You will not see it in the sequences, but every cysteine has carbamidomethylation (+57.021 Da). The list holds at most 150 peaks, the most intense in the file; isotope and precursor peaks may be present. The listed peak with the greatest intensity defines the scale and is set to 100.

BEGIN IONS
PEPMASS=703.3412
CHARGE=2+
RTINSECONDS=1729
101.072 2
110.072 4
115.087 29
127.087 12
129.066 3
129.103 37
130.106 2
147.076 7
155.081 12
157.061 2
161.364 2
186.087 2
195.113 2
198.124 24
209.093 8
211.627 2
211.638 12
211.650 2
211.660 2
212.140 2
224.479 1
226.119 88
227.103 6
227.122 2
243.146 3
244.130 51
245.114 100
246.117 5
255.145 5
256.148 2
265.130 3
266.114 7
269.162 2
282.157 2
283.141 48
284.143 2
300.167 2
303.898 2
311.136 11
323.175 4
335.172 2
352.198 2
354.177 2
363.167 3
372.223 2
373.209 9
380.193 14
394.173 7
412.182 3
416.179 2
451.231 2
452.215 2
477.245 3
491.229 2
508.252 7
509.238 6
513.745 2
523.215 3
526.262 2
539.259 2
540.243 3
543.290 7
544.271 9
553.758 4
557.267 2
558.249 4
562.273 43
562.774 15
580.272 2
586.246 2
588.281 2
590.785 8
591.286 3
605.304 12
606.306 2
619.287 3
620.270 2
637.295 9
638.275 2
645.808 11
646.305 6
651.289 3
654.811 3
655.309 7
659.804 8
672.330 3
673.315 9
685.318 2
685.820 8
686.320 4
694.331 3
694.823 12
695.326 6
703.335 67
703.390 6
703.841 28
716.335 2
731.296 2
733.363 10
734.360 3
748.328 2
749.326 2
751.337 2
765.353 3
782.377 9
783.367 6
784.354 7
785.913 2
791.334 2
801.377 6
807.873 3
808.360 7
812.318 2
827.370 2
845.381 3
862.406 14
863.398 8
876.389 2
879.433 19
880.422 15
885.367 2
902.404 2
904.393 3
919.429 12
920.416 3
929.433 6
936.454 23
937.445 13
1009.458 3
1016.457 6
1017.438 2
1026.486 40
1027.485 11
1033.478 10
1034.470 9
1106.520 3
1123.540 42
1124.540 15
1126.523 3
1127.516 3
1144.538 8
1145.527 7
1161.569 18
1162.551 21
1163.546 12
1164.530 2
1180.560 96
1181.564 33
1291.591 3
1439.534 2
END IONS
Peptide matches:
- PQGPPQQEGNKPQ[Deamidated]: tentative, 55%
- PQGPPQQEGN[Deamidated]KPQ: tentative, 40%
From protein: Basic salivary proline-rich protein 4 (PRB4, P10163); Observed mass: 1404.668 Da
Matched peaks for the leading candidate:
imm Q 101.072
internal-GP-CO 127.087
internal-GP 155.081
internal-QG 186.087
internal-PP 195.113
a2 198.124
b2-NH3 209.093
b2 226.119
y2-H2O 227.103
b2 isotope 227.122
internal-NK 243.146
y2 245.114
y2 isotope 246.117
a3 255.145
a3 isotope 256.148
b3-H2O 265.130
b3-NH3 266.114
b3 283.141
b3 isotope 284.143
internal-GNK 300.167
a4 352.198
internal-PQQ 354.177
b4-NH3 363.167
y3 373.209
b4 380.193
internal-PPQQ 451.231
b5 477.245
y9 2+ 513.745
internal-PQQEG 540.243
y5 544.271
y10-NH3 2+ 553.758
y10 2+ 562.273
y10 2+ isotope 562.774
internal-PPQQE 580.272
b6-NH3 588.281
y11 2+ 590.785
y11 2+ isotope 591.286
b6 605.304
b6 isotope 606.306
internal-PPQQEG 637.295
y12-H2O 2+ 645.808
y12-H2O 2+ isotope 646.305
y12 2+ 654.811
y6-H2O 655.309
y6 673.315
precursor-H2O 2+ 694.331
precursor-NH3 2+ 694.823
precursor-NH3 2+ isotope 695.326
precursor 2+ 703.335
precursor 2+ isotope 703.841
b7-NH3 716.335
b7 733.363
b7 isotope 734.360
y7-H2O 783.367
y7-NH3 784.354
y7 801.377
b8-NH3 845.381
b8 862.406
b9-NH3 902.404
b9 919.429
y8 929.433
y9-NH3 1009.458
y9 1026.486
y9 isotope 1027.485
b10 1033.478
y10-NH3 1106.520
y10 1123.540
y10 isotope 1124.540
b11-NH3 1144.538
b11 1161.569
y11-H2O 1162.551
y11-H2O isotope 1163.546
y11 1180.560
y11 isotope 1181.564
y12-NH3 1291.591

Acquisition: Sample source (organism): Homo sapiens. Spectra were acquired by HCD fragmentation.